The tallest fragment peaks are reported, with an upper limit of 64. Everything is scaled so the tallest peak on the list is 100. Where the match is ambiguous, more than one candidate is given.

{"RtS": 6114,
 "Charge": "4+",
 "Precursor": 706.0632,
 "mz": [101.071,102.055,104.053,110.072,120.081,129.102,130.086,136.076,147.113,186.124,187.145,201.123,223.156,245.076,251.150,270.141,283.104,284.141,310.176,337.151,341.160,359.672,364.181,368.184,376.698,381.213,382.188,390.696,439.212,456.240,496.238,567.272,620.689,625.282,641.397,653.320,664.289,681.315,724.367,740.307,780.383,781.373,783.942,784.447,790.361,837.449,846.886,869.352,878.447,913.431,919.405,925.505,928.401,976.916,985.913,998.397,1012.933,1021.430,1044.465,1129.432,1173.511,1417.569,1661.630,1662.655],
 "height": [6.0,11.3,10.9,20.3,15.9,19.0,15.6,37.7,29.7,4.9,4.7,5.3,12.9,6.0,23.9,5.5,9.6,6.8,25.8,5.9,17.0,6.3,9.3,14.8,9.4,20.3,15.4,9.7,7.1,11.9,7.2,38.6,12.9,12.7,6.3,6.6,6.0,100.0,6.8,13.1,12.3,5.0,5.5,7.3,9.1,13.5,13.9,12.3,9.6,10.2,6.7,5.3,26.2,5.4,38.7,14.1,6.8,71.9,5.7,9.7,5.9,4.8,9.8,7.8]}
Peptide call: HIMGQNVADYMRYLMEEDEDAYK [99%]
Modifications: none
Molecular formula: C121H181N31O41S3
Precursor mass error: +1.5 ppm
Backbone bonds with an ion: 18 of 22
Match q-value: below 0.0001
Protein match: Large ribosomal subunit protein uL18 (Rpl5, P47962)
Location: 198-220
Assigned peaks: {"y1": 147.113, "y2": 310.176, "y3": 381.213, "y4": 496.238, "y5": 625.282, "y6": 740.307, "y7": 869.352, "y8": 998.397, "y9": 1129.432, "y14^2+": 928.401, "y15^2+": 985.913, "y16^2+": 1021.430, "b2": 251.150, "b3": 382.188, "b4": 439.212, "b5": 567.272, "b5^2+": 284.141, "b6": 681.315, "b6^2+": 341.160, "b7": 780.383, "b7^2+": 390.696, "b13^2+": 790.361, "y1-H2O": 129.102, "y1-NH3": 130.086, "y15-H2O^2+": 976.916, "b3-H2O": 364.181, "b6-NH3": 664.289, "a2": 223.156, "a6": 653.320, "int ED": 245.076, "imm. Q": 101.071, "imm. E": 102.055, "imm. M": 104.053, "imm. H": 110.072, "imm. Y": 136.076}

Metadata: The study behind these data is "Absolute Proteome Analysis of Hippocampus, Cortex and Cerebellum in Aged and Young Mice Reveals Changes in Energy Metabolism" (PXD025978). The sample analysed here came from Mus musculus. Sample conditions: strain: C57BL/10J; extract: SDS lysate, MED FASP LysC and trypsin digest. Proteins were proteolysed with trypsin. The measurements used Q Exactive HF as the mass spectrometer and HCD for fragmentation.